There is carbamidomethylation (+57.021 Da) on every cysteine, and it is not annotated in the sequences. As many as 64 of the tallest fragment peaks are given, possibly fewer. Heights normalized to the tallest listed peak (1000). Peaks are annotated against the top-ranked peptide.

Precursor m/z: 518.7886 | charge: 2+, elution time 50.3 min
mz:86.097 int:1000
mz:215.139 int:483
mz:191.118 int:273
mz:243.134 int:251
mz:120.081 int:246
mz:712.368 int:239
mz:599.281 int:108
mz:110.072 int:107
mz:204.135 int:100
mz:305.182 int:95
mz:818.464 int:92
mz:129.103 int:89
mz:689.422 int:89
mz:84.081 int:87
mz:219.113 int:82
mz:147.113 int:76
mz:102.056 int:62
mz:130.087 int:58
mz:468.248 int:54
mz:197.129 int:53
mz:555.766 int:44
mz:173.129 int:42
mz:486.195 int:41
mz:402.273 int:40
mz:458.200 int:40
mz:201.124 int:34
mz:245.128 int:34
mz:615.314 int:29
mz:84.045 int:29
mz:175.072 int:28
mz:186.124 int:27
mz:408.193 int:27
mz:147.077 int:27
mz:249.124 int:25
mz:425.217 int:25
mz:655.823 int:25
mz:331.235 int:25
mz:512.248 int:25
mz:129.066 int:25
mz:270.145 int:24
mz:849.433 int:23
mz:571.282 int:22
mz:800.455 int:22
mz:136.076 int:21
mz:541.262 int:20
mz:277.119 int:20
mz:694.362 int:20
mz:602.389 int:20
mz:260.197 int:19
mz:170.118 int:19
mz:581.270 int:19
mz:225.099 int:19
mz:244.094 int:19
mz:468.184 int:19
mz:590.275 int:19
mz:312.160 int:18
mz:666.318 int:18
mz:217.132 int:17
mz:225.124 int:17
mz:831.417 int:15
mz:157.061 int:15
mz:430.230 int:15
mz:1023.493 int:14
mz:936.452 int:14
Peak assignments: {"y_1 +K": 147.113, "y_2 +I": 260.197, "y_3 +A": 331.235, "y_4 +A": 402.273, "y_6 +TV": 602.389, "y_7 +S": 689.422, "y_8 +E": 818.464, "b_2 +AF": 219.113, "y_1-H2O": 129.103, "y_1-NH3": 130.087, "y_8-H2O": 800.455, "a_2": 191.118, "TV-CO internal": 173.129, "TV internal": 201.124, "FE-CO internal": 249.124, "FE internal": 277.119, "imm(E-H2O)": 84.045, "imm(K-NH3)": 84.081, "imm(L/I)": 86.097, "imm(E)": 102.056, "imm(F)": 120.081}
Rank 1: AFESTVAAIK
Probability correct: 0.99
Calculated monoisotopic mass: 1035.5601 Da
Mass error: +2.5 ppm
Backbone bonds with an ion: 7 of 9
Taxon: Segatella baroniae
Precursor neutral mass: 1035.563 Da
Apparently also in the isolation window: IEISSSSHPFYTGK, 3+, precursor 518.26. Ions: y_2 204.135, b_2 243.134, y_3 305.182, y_4 468.248, y_5 615.314, y_6 712.368, y_7 849.433, y_9 1023.493

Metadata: Source organism: Segatella baroniae B14. Conditions of this sample: strain: B14; material: cells; medium: M2-B. Protease: trypsin. The mass spectrometer used was Q Exactive HF, with HCD as the fragmentation method.